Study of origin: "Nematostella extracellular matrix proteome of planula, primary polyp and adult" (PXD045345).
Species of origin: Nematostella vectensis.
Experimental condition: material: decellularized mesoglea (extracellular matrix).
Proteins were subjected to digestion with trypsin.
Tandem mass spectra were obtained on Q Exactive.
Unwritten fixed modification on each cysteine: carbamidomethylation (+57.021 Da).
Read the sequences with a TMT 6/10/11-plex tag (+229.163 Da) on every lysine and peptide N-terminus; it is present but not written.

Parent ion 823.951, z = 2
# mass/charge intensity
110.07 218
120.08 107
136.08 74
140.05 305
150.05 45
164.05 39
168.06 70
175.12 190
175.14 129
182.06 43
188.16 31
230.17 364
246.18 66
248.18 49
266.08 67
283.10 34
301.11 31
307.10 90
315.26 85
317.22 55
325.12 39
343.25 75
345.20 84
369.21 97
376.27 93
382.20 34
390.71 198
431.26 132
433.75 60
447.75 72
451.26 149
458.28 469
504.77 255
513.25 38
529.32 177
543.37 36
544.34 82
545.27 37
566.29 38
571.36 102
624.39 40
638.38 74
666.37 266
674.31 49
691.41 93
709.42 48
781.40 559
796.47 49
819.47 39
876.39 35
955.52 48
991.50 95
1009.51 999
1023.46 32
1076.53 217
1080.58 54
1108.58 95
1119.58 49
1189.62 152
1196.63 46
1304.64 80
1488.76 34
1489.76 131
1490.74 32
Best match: IDIPGAVGEDYIR - almost certain, 99%
Formula: C71[13C]4H120N17[15N]O23
Theoretical neutral mass: 1645.8878 Da
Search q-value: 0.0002
From protein: small monomeric GTPase (NEMVEDRAFT_v1g234402, A7RS05)
Observed mass: 1645.887 Da
Peak labels:
b2: 458.28
cleaved tag: 230.17
y10: 1076.53
y1: 175.12
y11: 1189.62
y3: 451.26
b3: 571.36
a1: 315.26
y12: 1304.64
b1: 343.25
immonium Y: 136.08
b6: 796.47
b10: 1196.63
y4: 566.29
a3: 543.37